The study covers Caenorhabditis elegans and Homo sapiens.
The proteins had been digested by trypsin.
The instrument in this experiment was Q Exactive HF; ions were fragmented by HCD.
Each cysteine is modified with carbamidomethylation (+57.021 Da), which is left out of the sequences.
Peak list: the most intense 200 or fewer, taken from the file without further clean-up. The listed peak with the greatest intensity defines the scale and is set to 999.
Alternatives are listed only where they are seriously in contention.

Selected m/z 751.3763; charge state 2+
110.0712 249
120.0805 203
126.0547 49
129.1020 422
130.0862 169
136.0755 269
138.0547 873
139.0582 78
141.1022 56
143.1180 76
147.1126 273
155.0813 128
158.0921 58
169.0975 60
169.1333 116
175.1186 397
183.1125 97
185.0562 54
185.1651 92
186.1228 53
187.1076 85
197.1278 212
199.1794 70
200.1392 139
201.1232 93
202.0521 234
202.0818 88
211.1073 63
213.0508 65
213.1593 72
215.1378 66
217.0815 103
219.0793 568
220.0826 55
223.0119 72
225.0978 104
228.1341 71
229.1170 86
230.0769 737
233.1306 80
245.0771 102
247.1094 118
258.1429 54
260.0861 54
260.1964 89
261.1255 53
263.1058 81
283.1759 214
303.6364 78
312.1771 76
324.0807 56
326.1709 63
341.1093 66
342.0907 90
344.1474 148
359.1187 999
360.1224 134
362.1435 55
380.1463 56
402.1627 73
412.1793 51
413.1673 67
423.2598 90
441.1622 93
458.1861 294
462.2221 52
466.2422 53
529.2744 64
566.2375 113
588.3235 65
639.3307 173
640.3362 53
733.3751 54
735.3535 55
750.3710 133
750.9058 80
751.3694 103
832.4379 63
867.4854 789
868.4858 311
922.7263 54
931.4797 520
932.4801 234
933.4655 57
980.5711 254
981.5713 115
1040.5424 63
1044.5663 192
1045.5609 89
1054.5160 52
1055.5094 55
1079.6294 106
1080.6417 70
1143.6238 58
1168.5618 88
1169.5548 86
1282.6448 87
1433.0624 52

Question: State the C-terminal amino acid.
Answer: Arginine [R].

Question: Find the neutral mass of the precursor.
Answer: It comes to 1500.738 Da, via (m/z − 1.00728) × 2.

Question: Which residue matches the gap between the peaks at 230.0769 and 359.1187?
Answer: The observed gap, 129.0418, agrees with the residue mass of glutamate (E), 129.0426.

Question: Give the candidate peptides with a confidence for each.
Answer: {"NDEVLPVM(ox)YIHR": "99%"}

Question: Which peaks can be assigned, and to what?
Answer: y_1 (175.1186), y_2 (312.1771), y_4 (588.3235), y_5 (735.3535), y_7 (931.4797), y_7 2+ (466.2422), y_8 (1044.5663), y_9 (1143.6238), b_2 (230.0769), b_3 (359.1187), b_4 (458.1861), y_1-NH3 (158.0921), y_7-CH4SO (867.4854), y_8-CH4SO (980.5711), y_9-CH4SO (1079.6294), b_2-NH3 (213.0508), b_3-H2O (341.1093), b_3-NH3 (342.0907), b_4-NH3 (441.1622), a_2 (202.0818), prec 2+ (751.3694), immonium H (110.0712), immonium Y (136.0755), b_3 M+1 (360.1224), y_7-CH4SO M+1 (868.4858), y_7 M+1 (932.4801), y_8-CH4SO M+1 (981.5713), y_8 M+1 (1045.5609), y_9-CH4SO M+1 (1080.6417)

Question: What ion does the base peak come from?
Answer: mz=359.1187; ion=b_3; description=the first 3 residues (NDE), charge 1+

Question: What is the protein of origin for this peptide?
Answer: Smad nuclear-interacting protein 1 (SNIP1, Q8TAD8, Homo sapiens), residues 266 to 277.

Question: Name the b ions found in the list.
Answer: b2, b3 and b4.

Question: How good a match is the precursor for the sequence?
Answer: A theoretical m/z of 751.3770 puts the error at -1.0 ppm.